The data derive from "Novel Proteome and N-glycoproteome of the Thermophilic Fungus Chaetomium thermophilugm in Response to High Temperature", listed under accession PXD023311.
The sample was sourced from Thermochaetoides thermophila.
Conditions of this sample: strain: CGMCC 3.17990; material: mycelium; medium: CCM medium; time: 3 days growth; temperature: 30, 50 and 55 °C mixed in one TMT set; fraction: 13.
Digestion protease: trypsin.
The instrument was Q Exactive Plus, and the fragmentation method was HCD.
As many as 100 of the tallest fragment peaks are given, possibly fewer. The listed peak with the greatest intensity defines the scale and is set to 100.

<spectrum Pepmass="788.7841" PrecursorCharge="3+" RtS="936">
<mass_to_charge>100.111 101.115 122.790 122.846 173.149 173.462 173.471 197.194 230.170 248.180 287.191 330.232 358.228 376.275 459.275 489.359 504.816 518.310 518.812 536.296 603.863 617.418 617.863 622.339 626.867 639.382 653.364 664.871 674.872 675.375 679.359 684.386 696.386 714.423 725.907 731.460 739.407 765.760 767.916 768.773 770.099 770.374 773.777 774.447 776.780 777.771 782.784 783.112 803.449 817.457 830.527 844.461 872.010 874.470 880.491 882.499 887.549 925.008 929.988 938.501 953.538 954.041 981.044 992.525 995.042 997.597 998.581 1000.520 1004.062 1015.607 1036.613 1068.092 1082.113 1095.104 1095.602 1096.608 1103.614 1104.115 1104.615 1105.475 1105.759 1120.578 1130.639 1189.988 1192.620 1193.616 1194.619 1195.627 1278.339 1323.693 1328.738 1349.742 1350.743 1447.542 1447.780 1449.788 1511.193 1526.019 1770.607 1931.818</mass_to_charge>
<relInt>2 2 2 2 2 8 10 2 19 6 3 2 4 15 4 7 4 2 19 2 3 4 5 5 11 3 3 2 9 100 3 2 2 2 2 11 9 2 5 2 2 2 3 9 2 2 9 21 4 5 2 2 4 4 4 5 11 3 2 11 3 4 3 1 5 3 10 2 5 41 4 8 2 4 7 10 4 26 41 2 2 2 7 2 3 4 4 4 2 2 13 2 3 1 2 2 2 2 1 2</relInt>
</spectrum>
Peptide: [TMT6plex]-GATYGK[TMT6plex]PTN[Deamidated]QGVNQLK[TMT6plex]
Estimated probability: 0.99
Competing matches: none close
Calculated mass: 2363.3417 Da | Mass error: -4.8 ppm | Matched intensity: 59% | Backbone bonds with an ion: 14 of 15 | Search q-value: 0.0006
Assigned peaks: 230.170 = whole tag; 287.191 = b1; 330.232 = a2; 358.228 = b2; 376.275 = y1; 459.275 = b3; 489.359 = y2; 518.812 = b6++; 617.418 = y3; 617.863 = b8++; 622.339 = b4; 664.871 = y10++; 675.375 = b9++; 679.359 = b5; 731.460 = y4; 739.407 = b10++; 767.916 = b11++; 782.784 = precursor-H2O+++; 783.112 = precursor-NH3+++; 817.457 = b12++; 830.527 = y5; 872.010 = y12++; 874.470 = b13++; 887.549 = y6; 929.988 = b14-NH3++; 938.501 = b14++; 953.538 = y13++; 954.041 = y13++ 13C; 995.042 = b15++; 998.581 = y7-NH3; 1004.062 = y14++; 1015.607 = y7; 1036.613 = b6; 1130.639 = y8; 1328.738 = y10; 1349.742 = b9; 1350.743 = b9 13C